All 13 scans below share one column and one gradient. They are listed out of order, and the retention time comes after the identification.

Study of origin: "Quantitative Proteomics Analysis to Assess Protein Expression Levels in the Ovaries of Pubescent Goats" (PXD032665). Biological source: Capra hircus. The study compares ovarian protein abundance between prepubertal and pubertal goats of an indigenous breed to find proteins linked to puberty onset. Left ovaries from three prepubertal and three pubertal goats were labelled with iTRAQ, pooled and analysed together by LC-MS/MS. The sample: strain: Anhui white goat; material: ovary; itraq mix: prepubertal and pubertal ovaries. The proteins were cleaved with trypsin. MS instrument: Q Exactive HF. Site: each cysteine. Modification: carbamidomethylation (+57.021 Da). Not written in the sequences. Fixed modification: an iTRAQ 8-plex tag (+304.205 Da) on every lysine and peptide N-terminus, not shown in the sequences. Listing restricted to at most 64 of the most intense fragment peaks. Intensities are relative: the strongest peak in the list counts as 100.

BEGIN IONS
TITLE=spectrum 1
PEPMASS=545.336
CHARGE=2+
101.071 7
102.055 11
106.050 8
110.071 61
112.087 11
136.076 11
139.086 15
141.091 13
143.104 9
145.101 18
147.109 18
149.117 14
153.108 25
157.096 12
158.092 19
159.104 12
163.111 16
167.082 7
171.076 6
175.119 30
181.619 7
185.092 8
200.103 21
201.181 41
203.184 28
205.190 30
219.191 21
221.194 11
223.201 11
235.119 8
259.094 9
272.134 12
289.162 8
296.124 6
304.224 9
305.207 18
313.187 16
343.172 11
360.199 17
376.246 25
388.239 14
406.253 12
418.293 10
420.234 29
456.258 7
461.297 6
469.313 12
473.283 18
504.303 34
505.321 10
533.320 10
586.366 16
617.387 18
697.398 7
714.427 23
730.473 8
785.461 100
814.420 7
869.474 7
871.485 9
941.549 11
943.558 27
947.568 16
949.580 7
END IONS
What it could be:
  AQILAGGR | 99%
Peak labels:
175.119	y1
289.162	y3
360.199	y4
473.283	y5
586.366	y6
714.427	y7
376.246	b1
504.303	b2
617.387	b3
730.473	b4
158.092	y1-NH3
272.134	y3-NH3
343.172	y4-NH3
456.258	y5-NH3
697.398	y7-NH3
101.071	Imm-Q
112.087	Imm-R-NH3
Retention time: 32.5 min

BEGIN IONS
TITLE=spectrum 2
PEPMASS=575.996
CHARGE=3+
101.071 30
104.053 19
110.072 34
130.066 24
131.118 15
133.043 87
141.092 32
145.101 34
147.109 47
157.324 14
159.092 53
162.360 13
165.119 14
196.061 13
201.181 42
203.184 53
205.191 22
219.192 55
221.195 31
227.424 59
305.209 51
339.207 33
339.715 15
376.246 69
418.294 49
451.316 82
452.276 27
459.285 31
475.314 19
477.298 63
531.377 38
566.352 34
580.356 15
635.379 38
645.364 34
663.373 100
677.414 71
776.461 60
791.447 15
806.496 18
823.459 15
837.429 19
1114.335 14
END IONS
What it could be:
  ATWLLCPEK | 99%
Peak labels:
451.316	y1
580.356	y2
677.414	y3
339.207	y3++
837.429	y4
376.246	b1
477.298	b2
663.373	b3
776.461	b4
459.285	b2-H2O
645.364	b3-H2O
635.379	a3
133.043	Imm-C(cam)
159.092	Imm-W
305.209	cleaved tag
Retention time: 47.5 min

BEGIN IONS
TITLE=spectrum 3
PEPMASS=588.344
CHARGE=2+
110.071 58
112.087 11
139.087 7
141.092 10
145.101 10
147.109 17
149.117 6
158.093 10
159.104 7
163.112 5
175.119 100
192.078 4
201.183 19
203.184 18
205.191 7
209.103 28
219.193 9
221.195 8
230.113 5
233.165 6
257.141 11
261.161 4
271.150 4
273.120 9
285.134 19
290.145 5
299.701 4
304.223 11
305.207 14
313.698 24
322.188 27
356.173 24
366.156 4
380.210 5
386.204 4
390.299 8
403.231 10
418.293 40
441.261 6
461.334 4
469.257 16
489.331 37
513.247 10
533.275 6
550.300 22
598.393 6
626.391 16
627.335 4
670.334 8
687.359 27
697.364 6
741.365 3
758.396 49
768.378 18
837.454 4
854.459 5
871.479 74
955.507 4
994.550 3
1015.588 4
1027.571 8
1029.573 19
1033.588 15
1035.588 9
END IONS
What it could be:
  IAHFLDR | 99%
Peak labels:
175.119	y1
290.145	y2
403.231	y3
550.300	y4
687.359	y5
758.396	y6
418.293	b1
489.331	b2
626.391	b3
158.093	y1-NH3
273.120	y2-NH3
386.204	y3-NH3
533.275	y4-NH3
670.334	y5-NH3
741.365	y6-NH3
390.299	a1
461.334	a2
598.393	a3
209.103	internal AH
233.165	internal FL-CO
257.141	internal HF-CO
261.161	internal FL
285.134	internal HF
356.173	internal AHF
469.257	internal AHFL
513.247	internal HFLD
110.071	Imm-H
112.087	Imm-R-NH3
Retention time: 39.4 min

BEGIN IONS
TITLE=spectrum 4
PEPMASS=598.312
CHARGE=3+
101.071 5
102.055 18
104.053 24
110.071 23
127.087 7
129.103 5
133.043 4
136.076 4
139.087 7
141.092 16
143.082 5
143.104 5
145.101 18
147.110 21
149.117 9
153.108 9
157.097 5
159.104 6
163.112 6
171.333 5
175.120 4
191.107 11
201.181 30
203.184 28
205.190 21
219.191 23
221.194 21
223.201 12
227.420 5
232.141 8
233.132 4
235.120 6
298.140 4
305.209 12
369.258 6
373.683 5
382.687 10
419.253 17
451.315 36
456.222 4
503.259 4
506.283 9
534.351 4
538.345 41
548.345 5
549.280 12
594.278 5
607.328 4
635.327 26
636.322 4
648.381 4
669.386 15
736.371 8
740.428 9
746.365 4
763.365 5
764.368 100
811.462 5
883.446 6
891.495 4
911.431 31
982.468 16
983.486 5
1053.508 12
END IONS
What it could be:
  NSEEFAAAMSK | 99%
Peak labels:
451.315	y1
538.345	y2
669.386	y3
740.428	y4
811.462	y5
419.253	b1
506.283	b2
635.327	b3
764.368	b4
911.431	b5
982.468	b6
1053.508	b7
746.365	b4-H2O
607.328	a3
736.371	a4
883.446	a5
143.082	internal AA
102.055	Imm-E
104.053	Imm-M
305.209	cleaved tag
Retention time: 36.2 min

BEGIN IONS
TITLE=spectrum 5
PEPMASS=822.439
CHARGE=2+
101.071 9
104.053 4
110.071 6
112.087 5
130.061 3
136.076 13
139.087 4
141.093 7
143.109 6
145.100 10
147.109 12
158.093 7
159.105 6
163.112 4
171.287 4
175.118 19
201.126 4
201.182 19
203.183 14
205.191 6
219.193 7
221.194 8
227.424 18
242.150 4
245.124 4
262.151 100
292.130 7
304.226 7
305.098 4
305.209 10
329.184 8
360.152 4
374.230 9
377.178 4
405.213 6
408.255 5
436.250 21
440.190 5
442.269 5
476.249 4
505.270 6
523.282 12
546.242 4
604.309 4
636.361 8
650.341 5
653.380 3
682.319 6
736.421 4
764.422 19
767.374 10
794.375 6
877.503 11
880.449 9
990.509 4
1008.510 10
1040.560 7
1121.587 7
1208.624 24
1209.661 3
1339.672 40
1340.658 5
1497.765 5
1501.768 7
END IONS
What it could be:
  MSLQLYQVDSR | 99%
Peak labels:
175.118	y1
262.151	y2
377.178	y3
476.249	y4
604.309	y5
767.374	y6
880.449	y7
1008.510	y8
1121.587	y9
1208.624	y10
436.250	b1
523.282	b2
636.361	b3
764.422	b4
877.503	b5
1040.560	b6
158.093	y1-NH3
245.124	y2-NH3
360.152	y3-NH3
990.509	y8-H2O
505.270	b2-H2O
408.255	a1
242.150	internal LQ
292.130	internal YQ
405.213	internal QLY
101.071	Imm-Q
104.053	Imm-M
112.087	Imm-R-NH3
136.076	Imm-Y
305.209	cleaved tag
Retention time: 43.1 min

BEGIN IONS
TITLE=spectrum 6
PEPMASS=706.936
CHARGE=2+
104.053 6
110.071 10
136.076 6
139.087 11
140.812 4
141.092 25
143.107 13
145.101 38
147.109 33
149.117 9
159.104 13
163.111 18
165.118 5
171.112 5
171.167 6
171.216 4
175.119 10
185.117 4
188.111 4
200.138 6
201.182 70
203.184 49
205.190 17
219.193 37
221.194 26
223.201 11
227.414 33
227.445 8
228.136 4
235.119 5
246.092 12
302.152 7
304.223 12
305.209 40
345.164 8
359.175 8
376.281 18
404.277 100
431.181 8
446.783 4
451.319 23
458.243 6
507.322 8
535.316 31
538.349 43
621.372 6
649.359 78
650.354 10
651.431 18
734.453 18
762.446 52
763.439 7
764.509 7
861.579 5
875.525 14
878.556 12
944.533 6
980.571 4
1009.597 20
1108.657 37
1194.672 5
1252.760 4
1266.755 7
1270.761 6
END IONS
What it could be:
  VMNLISK | 99%
Peak labels:
451.319	y1
538.349	y2
651.431	y3
764.509	y4
878.556	y5
1009.597	y6
404.277	b1
535.316	b2
649.359	b3
762.446	b4
875.525	b5
944.533	b6-H2O
376.281	a1
507.322	a2
621.372	a3
734.453	a4
359.175	internal MNL
104.053	Imm-M
305.209	cleaved tag
Retention time: 46.0 min

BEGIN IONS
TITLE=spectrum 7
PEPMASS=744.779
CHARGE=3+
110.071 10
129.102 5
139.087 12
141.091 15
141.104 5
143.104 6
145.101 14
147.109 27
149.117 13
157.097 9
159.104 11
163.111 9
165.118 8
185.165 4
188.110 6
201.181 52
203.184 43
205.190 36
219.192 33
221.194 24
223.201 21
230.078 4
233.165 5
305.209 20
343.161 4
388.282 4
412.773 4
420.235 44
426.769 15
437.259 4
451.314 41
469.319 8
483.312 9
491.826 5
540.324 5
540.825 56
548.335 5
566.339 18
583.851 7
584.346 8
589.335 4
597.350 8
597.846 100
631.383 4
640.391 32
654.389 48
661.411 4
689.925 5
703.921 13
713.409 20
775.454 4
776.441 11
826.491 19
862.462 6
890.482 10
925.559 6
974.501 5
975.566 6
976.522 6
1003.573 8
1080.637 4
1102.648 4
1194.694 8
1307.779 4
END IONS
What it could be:
  DKLDNLVLFDK | 99%
Peak labels:
451.314	y1
566.339	y2
713.409	y3
826.491	y4
925.559	y5
420.235	b1
426.769	b2++
483.312	b3++
1080.637	b4
540.825	b4++
1194.694	b5
597.846	b5++
1307.779	b6
654.389	b6++
703.921	b7++
548.335	y2-H2O
589.335	b5-NH3++
230.078	internal DN
343.161	internal LDN
661.411	internal KLD
775.454	internal KLDN
305.209	cleaved tag
Retention time: 47.6 min

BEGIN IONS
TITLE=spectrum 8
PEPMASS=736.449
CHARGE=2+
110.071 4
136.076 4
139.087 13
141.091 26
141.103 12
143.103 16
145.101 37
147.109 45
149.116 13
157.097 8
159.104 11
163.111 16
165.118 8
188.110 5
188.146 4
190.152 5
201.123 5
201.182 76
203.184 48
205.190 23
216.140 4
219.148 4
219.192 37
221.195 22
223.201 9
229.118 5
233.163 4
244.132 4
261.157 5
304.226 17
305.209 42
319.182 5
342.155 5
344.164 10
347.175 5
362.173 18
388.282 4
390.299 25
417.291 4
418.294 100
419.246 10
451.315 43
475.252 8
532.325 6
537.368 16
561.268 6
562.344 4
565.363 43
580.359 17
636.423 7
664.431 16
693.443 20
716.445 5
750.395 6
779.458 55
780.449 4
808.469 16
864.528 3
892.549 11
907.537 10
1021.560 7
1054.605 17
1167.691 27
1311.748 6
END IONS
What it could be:
  IFVDIEK | 99%
Peak labels:
451.315	y1
580.359	y2
693.443	y3
808.469	y4
907.537	y5
1054.605	y6
418.294	b1
565.363	b2
664.431	b3
779.458	b4
892.549	b5
562.344	y2-H2O
390.299	a1
537.368	a2
362.173	internal FVD
475.252	internal FVDI
305.209	cleaved tag
Retention time: 48.2 min

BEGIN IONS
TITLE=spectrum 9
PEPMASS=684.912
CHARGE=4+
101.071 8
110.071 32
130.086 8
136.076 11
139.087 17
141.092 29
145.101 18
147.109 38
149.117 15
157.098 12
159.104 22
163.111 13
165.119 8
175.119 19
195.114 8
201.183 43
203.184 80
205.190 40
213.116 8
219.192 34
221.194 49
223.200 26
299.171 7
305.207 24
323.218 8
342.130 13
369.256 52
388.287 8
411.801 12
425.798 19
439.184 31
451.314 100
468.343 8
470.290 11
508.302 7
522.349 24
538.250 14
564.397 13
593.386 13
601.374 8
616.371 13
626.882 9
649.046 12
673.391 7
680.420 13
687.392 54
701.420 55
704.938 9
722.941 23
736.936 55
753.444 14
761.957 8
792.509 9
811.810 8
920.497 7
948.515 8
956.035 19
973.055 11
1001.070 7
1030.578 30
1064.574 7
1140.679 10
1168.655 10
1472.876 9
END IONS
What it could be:
  KLLSSDRNPPIDDLIK | 99%
Peak labels:
451.314	y1
564.397	y2
792.509	y4
369.256	b1++
425.798	b2++
626.882	b6++
704.938	b7++
470.290	b7+++
761.957	b8++
508.302	b8+++
973.055	b12++
649.046	b12+++
1030.578	b13++
687.392	b13+++
753.444	b8-NH3++
680.420	prec-H2O++++
538.250	internal PPIDD
Retention time: 42.0 min

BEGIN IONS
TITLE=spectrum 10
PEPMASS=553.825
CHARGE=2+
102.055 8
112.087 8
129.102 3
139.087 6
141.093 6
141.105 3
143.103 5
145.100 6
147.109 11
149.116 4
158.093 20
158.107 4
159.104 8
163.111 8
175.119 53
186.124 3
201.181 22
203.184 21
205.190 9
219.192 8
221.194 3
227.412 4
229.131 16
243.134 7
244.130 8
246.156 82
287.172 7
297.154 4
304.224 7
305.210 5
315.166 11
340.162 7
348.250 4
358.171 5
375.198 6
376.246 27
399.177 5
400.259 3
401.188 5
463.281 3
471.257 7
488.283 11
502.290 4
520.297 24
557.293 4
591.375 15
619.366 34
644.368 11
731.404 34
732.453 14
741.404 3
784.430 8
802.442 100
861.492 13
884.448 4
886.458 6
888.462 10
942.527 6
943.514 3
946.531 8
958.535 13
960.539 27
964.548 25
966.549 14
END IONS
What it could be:
  ASGVLEAR | 99%
Peak labels:
175.119	y1
246.156	y2
375.198	y3
488.283	y4
644.368	y6
731.404	y7
376.246	b1
463.281	b2
520.297	b3
619.366	b4
732.453	b5
861.492	b6
158.093	y1-NH3
229.131	y2-NH3
358.171	y3-NH3
471.257	y4-NH3
502.290	b3-H2O
348.250	a1
591.375	a4
243.134	internal LE
244.130	internal SGV
102.055	Imm-E
112.087	Imm-R-NH3
305.210	cleaved tag
Retention time: 28.9 min

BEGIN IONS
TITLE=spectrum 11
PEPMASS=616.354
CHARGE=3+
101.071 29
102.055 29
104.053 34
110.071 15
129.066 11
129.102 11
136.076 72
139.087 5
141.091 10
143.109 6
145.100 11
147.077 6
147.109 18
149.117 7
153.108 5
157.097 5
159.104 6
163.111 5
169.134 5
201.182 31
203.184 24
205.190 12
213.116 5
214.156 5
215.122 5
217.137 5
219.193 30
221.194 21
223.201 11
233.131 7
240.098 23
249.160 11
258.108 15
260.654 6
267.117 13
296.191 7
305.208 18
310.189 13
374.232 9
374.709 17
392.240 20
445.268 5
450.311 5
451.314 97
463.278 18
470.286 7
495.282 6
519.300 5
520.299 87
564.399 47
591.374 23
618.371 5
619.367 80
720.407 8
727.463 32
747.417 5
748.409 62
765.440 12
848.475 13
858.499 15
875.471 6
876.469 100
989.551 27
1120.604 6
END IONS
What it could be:
  SAGVEQLMYIK | 99%
Peak labels:
451.314	y1
564.399	y2
727.463	y3
858.499	y4
392.240	b1
463.278	b2
520.299	b3
619.367	b4
748.409	b5
876.469	b6
989.551	b7
1120.604	b8
445.268	b2-H2O
591.374	a4
848.475	a6
129.066	internal AG
129.102	internal GV-CO
157.097	internal GV
240.098	internal EQ-H2O
258.108	internal EQ
101.071	Imm-Q
102.055	Imm-E
104.053	Imm-M
136.076	Imm-Y
305.208	cleaved tag
Retention time: 46.5 min

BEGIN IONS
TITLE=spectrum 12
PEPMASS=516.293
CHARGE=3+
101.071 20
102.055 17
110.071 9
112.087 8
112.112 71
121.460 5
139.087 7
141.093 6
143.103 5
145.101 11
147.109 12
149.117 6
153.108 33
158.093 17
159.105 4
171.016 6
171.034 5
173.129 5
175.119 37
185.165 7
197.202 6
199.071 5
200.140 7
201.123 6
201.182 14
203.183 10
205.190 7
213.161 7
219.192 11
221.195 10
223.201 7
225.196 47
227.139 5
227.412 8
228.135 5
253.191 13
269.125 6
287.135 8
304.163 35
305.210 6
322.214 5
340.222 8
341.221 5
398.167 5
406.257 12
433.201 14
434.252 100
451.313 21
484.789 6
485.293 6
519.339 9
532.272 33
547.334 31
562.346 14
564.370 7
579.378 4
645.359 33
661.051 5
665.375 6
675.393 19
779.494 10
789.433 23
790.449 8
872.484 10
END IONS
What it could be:
  ELQNLLVEER | 99%
Peak labels:
175.119	y1
304.163	y2
433.201	y3
532.272	y4
645.359	y5
872.484	y7
434.252	b1
547.334	b2
675.393	b3
789.433	b4
158.093	y1-NH3
287.135	y2-NH3
406.257	a1
519.339	a2
200.140	internal NL-CO
228.135	internal NL
101.071	Imm-Q
102.055	Imm-E
112.087	Imm-R-NH3
305.210	cleaved tag
Retention time: 46.5 min

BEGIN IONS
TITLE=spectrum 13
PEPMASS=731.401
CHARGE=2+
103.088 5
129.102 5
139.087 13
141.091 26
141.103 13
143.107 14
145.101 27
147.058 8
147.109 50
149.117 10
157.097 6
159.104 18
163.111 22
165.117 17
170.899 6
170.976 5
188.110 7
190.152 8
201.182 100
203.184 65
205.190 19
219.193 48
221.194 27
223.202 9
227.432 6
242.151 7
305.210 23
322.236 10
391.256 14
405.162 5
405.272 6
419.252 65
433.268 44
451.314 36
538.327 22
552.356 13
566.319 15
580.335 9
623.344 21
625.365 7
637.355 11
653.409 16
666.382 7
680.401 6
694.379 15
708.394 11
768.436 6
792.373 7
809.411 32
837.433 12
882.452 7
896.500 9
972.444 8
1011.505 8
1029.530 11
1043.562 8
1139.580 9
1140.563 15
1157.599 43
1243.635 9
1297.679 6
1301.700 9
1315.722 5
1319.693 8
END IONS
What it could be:
  NFGADTTK | 90%
Peak labels:
451.314	y1
552.356	y2
653.409	y3
768.436	y4
896.500	y6
1043.562	y7
419.252	b1
566.319	b2
623.344	b3
694.379	b4
809.411	b5
1011.505	b7
792.373	b5-NH3
391.256	a1
538.327	a2
666.382	a4
305.210	cleaved tag
Retention time: 27.2 min